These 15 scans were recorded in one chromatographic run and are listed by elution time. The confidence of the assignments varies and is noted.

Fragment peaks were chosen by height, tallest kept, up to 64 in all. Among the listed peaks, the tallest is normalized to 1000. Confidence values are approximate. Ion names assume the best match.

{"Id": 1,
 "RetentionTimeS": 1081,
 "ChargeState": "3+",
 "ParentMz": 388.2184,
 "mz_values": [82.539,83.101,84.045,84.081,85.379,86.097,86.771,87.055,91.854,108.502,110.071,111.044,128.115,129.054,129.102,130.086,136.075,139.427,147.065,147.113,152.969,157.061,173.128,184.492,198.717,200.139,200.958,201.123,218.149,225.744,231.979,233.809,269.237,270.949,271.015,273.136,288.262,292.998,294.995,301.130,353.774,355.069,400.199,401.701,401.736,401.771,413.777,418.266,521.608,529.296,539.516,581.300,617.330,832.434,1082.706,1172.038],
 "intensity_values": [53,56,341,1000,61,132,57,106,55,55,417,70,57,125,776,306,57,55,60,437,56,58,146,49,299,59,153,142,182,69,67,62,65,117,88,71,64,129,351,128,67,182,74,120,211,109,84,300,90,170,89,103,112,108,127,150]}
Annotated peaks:
* 84.05 = immonium Q-NH3
* 84.08 = immonium K-NH3
* 86.10 = immonium L/I
* 87.06 = immonium N
* 129.10 = y_1-H2O
* 130.09 = y_1-NH3
* 147.11 = y_1
* 200.14 = y_2-H2O
* 201.12 = y_2-NH3
* 218.15 = y_2
* 418.27 = y_4
* 529.30 = y_5-NH3
* 617.33 = b_6
Peptide matches:
  KSISNSQSLAK | very likely, 90%
PTMs: none
Matched intensity: 47%

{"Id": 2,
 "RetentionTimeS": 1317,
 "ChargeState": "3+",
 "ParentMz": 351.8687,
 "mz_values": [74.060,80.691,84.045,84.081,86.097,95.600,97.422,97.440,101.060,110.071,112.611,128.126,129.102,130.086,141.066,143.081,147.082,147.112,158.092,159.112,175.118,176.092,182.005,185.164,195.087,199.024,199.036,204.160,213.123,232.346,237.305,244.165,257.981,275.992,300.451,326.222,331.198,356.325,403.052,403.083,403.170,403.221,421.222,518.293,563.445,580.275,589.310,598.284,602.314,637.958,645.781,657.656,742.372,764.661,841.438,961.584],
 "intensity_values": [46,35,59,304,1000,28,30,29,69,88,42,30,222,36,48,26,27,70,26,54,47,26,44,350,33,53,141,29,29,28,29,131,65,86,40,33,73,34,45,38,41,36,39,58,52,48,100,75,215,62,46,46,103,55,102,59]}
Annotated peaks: no ion series assigned
Peptide matches: unidentified

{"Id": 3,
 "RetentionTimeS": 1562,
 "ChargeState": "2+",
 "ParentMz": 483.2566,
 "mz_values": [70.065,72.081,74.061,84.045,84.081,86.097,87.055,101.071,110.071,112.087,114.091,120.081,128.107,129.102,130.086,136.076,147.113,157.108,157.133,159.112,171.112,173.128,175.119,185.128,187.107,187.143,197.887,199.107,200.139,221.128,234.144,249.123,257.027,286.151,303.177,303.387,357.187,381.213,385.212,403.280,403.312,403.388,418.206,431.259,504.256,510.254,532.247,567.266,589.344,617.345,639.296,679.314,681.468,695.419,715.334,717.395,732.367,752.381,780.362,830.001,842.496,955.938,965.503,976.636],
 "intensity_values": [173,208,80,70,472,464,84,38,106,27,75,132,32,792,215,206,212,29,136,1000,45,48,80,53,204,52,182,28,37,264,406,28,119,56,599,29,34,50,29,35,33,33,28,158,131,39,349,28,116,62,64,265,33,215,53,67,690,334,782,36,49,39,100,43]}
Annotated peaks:
* 84.05 = immonium E-H2O
* 84.08 = immonium K-NH3
* 86.10 = immonium L/I
* 112.09 = immonium R-NH3
* 120.08 = immonium F
* 129.10 = y_1-H2O
* 130.09 = y_1-NH3
* 147.11 = y_1
* 234.14 = y_2
* 357.19 = b_3
* 504.26 = b_4
* 589.34 = a_5
* 617.35 = b_5
* 715.33 = b_6-NH3
* 732.37 = b_6
* 965.50 = precursor
Peptide matches:
  RAEFLDSK | likely, 80%
  none of these | long shot, 20%
Apparently also in the isolation window: SVTFNDQR [z=2] - y_1 175.12, b_2 187.11, y_2 303.18, y_3 418.21, y_4 532.25, y_5 679.31, y_6 780.36

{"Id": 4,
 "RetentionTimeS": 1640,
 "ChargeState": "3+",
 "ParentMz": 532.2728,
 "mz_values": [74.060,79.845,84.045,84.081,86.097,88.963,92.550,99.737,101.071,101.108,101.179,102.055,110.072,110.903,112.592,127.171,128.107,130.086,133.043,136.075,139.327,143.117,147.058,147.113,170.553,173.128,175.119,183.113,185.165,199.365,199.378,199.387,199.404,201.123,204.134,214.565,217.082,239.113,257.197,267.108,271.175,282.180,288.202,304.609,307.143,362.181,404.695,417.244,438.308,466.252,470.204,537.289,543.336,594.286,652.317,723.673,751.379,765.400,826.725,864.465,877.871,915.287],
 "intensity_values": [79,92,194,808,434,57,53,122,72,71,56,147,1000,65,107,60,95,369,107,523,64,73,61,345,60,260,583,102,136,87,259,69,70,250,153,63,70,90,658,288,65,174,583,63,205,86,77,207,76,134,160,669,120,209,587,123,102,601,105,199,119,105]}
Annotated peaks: no ion series assigned
Peptide matches: unidentified
Some peaks fit a peptide that may have been co-isolated: VTVIDAPGHR [z=2] - y_1 175.12, b_2 201.12, y_4 466.25, y_5 537.29, y_6 652.32, y_7 765.40, y_8 864.47

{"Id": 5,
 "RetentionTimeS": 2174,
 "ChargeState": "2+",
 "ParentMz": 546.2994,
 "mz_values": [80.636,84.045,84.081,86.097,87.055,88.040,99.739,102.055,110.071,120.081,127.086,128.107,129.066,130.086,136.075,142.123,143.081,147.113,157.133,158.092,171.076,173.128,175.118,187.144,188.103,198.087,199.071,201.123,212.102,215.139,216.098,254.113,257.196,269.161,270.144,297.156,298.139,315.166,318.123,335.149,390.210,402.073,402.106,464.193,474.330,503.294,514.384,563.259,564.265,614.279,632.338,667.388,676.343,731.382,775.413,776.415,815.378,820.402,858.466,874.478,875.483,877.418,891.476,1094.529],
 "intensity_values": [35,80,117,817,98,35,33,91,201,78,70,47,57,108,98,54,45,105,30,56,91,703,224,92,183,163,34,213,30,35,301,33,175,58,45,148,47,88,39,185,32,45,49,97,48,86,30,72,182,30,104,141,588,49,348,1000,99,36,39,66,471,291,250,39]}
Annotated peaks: no ion series assigned
Peptide matches: unidentified
Some peaks fit a peptide that may have been co-isolated: NTVVLVEC(cam)R [z=2] - y_1 175.12, b_2 216.10, b_3 315.17, y_2 335.15, y_3 464.19, y_4 563.26, y_5 676.34, y_6 775.41, y_7 874.48

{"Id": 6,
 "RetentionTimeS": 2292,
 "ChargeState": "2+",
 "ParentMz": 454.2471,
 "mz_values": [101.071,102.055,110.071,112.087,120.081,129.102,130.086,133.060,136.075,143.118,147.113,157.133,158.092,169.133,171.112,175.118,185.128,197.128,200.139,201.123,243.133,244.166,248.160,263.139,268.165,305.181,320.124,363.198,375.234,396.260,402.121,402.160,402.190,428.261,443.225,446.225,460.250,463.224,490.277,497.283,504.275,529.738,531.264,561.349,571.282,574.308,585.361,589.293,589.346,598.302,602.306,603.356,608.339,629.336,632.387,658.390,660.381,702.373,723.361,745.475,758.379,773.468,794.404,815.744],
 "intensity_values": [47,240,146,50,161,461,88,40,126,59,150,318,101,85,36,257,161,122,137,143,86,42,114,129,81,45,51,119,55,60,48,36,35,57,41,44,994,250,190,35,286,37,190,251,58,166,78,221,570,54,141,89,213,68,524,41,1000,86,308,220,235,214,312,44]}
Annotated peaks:
* 120.08 = immonium F
* 129.10 = y_1-H2O
* 130.09 = y_1-NH3
* 147.11 = y_1
* 157.13 = a_2
* 185.13 = b_2
* 200.14 = y_2-H2O
* 201.12 = y_2-NH3
* 305.18 = y_3
* 608.34 = y_6
* 723.36 = y_7
* 794.40 = y_8
Peptide matches:
  LADFGVSAK | very likely, 85%
  none of these | long shot, 15%
PTMs: none
Matched intensity: 23%
Apparently also in the isolation window: RIYGVAIEPSTR [z=3] - y_1 175.12, y_3 363.20, y_4 460.25, b_4 490.28, y_5 589.29, b_5 589.35, b_6 660.38, y_6 702.37, b_7 773.47

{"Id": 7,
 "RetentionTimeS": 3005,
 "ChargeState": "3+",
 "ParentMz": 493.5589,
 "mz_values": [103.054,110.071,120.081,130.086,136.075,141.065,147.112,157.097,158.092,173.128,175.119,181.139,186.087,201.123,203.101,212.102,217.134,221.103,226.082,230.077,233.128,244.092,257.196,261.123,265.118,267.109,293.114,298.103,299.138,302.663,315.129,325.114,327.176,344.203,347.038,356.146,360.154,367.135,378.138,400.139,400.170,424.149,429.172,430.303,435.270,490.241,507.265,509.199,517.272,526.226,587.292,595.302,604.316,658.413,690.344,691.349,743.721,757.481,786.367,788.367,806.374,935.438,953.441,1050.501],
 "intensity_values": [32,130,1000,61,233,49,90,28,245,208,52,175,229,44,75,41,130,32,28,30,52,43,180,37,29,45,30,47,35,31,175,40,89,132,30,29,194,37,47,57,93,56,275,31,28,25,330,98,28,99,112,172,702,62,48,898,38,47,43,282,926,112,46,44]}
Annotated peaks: no ion series assigned
Peptide matches: no peptide assigned

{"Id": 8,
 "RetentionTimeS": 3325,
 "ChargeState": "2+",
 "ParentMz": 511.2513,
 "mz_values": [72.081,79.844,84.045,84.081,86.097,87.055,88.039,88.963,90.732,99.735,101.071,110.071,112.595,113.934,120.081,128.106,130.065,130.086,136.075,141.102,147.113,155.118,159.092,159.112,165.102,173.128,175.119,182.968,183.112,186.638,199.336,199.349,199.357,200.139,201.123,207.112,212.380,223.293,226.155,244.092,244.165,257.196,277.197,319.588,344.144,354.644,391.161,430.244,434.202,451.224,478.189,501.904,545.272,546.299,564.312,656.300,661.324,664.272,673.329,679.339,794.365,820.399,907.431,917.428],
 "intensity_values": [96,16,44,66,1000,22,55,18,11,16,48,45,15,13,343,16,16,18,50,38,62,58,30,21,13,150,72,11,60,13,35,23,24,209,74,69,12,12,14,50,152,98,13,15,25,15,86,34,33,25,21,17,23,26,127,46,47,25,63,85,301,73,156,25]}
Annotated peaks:
* 84.05 = immonium E-H2O
* 86.10 = immonium L/I
* 87.06 = a_1
* 88.04 = immonium D
* 120.08 = immonium F
* 175.12 = y_1
* 200.14 = a_2
* 344.14 = IDD internal
* 434.20 = y_3-NH3
* 451.22 = y_3
* 546.30 = y_4-H2O
* 564.31 = y_4
* 661.32 = y_5-H2O
* 679.34 = y_5
* 794.37 = y_6
Peptide matches:
  NIDDLFER | likely, 80%
  none of these | long shot, 20%
Apparently also in the isolation window: ISFQDWPK [z=2] - y_1 147.11, b_2 201.12, y_2 244.17, y_3 430.24, y_4 545.27, y_5 673.33, y_6 820.40, y_7 907.43

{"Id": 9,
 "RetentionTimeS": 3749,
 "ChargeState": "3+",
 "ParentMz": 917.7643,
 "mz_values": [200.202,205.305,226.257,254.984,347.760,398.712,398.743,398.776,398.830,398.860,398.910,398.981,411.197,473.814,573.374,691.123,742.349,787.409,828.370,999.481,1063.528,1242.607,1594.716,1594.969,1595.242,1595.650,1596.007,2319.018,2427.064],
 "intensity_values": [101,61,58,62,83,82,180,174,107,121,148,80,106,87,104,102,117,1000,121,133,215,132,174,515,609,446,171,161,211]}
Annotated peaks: no ion series assigned
Peptide matches: unassigned

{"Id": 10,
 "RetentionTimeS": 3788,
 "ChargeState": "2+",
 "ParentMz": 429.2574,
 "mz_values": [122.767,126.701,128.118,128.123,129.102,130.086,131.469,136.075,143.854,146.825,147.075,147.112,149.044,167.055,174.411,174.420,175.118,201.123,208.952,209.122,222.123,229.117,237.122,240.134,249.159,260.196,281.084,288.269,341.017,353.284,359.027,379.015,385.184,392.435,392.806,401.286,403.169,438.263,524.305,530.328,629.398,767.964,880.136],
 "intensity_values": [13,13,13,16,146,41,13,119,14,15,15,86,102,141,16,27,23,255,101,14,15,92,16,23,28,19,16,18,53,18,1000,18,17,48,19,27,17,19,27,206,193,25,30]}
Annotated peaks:
* 175.12 = y_1
* 201.12 = a_2
* 229.12 = b_2
* 401.29 = y_3
* 530.33 = y_4
* 629.40 = y_5
Peptide matches:
  DIVEILR | toss-up, 45%
  none of these | toss-up, 55%

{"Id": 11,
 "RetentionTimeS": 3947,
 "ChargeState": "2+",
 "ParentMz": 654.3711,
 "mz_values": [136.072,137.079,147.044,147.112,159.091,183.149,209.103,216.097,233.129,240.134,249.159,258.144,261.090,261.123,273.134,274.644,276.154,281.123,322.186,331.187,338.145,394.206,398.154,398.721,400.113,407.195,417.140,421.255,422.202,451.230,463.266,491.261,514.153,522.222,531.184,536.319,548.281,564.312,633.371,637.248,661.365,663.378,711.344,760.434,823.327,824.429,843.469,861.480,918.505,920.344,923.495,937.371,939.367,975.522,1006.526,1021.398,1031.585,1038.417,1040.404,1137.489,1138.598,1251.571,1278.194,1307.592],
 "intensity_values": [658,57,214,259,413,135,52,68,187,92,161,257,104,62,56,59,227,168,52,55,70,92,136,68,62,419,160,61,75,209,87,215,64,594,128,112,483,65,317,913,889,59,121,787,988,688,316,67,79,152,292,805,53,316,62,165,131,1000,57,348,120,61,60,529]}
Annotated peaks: no ion series assigned
Peptide matches: no peptide assigned

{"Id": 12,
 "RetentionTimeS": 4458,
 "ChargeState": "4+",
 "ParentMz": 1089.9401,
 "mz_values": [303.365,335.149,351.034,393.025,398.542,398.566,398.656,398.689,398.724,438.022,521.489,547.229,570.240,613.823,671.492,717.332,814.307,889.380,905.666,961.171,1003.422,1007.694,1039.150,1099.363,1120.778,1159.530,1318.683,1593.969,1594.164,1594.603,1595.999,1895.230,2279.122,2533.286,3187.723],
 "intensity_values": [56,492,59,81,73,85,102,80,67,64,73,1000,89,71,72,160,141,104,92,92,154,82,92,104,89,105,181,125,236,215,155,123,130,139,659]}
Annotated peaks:
* 335.15 = y_2
* 547.23 = y_4
* 570.24 = PDIED internal
* 717.33 = y_6
* 889.38 = y_8
* 1003.42 = y_9
Peptide matches:
  TQDSDWDGLLNHVDEDDDNDGIPDIEDEDANGDGIPDC(cam)R | toss-up, 60%
  none of these | toss-up, 40%

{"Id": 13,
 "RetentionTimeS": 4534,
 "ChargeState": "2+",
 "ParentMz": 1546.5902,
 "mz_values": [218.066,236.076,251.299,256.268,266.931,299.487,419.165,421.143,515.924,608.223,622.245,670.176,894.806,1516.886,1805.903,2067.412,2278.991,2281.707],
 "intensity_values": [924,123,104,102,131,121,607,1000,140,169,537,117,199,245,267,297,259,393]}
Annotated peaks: no ion series assigned
Peptide matches: unknown

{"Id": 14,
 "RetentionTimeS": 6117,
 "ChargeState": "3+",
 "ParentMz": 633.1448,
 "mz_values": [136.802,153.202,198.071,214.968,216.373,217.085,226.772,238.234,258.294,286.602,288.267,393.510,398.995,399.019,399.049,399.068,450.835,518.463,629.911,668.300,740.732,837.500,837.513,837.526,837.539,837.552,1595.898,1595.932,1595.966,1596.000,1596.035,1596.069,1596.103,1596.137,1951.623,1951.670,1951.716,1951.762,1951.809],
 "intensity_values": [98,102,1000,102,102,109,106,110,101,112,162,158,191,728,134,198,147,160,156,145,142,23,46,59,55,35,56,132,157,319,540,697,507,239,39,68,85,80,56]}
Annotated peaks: no ion series assigned
Peptide matches: unassigned

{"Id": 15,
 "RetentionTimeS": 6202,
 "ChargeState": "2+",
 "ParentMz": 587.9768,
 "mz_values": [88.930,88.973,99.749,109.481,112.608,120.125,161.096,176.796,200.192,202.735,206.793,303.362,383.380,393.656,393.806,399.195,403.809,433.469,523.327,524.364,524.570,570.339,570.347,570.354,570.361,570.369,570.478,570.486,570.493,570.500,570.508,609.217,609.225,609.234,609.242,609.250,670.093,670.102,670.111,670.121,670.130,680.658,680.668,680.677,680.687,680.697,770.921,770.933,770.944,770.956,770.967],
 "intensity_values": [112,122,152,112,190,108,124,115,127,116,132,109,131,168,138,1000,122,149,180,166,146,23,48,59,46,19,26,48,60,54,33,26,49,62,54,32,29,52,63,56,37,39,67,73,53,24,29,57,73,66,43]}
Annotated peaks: no ion series assigned
Peptide matches: unidentified

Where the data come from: The sample derives from Schistosoma mansoni. Proteolysis was carried out with trypsin. These spectra were measured on Q Exactive HF.